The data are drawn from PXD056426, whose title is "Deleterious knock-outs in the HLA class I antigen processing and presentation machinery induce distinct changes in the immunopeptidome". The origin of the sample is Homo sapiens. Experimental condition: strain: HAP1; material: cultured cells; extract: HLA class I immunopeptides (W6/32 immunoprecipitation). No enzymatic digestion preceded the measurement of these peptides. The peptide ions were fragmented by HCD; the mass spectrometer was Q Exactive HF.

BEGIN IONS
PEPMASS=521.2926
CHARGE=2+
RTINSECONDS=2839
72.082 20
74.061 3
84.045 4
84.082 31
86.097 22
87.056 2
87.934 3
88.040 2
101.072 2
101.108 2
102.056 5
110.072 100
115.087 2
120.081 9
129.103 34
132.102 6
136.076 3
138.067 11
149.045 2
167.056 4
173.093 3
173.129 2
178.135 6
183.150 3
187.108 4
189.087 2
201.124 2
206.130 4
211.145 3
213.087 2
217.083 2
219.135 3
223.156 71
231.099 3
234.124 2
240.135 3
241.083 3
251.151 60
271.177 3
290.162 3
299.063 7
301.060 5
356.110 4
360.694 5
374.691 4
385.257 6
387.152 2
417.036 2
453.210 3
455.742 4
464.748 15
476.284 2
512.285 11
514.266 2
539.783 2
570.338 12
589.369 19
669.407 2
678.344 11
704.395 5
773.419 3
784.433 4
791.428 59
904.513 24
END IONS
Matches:
1. HLSDTTVRL (prob. 0.99)
Molecular formula: C44H76N14O15
Theoretical neutral mass: 1040.5615 Da
Error: +8.8 ppm
Explained intensity: 64%
Backbone bonds with an ion: 5 of 8
Protein's organism: Homo sapiens
Residues whose order the peaks leave open: T5-R8
Peak identities:
- 110.072: imm. H
- 223.156: a2
- 251.151: b2
- 791.428: y7
- 904.513: y8
- 86.097: imm. L/I
- 72.082: imm. V
- 589.369: y5
- 512.285: p-H2O 2+
- 132.102: y1
- 704.395: y6
- 455.742: b8 2+
- 271.177: y2-NH3
- 453.210: b4
- 74.061: imm. T
- 773.419: y7-H2O
- 201.124: int. LS
- 217.083: int. DT
- 173.129: int. LS-CO
- 189.087: int. DT-CO
- 88.040: imm. D